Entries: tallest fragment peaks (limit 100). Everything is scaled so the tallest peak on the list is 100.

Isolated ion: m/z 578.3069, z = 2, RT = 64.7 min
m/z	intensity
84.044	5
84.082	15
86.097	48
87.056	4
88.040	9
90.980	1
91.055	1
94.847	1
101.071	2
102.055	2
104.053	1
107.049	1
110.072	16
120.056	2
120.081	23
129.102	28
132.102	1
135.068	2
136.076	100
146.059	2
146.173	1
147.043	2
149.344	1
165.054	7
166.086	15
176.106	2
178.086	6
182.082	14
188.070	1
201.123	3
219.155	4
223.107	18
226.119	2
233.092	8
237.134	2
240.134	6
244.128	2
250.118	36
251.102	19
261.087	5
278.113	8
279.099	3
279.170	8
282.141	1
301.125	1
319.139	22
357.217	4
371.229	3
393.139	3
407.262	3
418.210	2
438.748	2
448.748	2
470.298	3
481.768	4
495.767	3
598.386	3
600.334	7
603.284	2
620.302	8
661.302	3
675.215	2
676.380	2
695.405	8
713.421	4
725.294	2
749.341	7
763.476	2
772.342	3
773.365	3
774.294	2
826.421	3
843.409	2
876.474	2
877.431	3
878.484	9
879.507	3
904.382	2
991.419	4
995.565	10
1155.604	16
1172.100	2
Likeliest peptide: NYDKVEKLF [near certain, 99%]
Mods: none
Elemental formula: C54H82N12O16
Calculated mass: 1154.5972 Da
Precursor error: +1.8 ppm
Taxon: Homo sapiens
Peak labels: {"84.044": "imm. E-H2O", "84.082": "imm. K-NH3", "86.097": "imm. L/I", "87.056": "a1", "88.040": "imm. D", "102.055": "imm. E", "120.081": "imm. F", "136.076": "imm. Y", "166.086": "y1", "244.128": "int. DK", "250.118": "a2", "251.102": "int. YD-CO", "261.087": "b2-NH3", "278.113": "b2", "279.099": "int. YD", "279.170": "y2", "371.229": "int. EKL", "393.139": "b3", "407.262": "y3", "470.298": "int. VEKL", "495.767": "b8(2+)", "603.284": "b5-NH3", "620.302": "b5", "749.341": "b6", "763.476": "y6", "877.431": "b7", "878.484": "y7", "1155.604": "p"}

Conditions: Sampled organism(s): Homo sapiens. Sample conditions: extract: MHC class I immunoprecipitated peptides. Digestion protocol: none (no protease). The experiment used orbitrap as its mass spectrometer.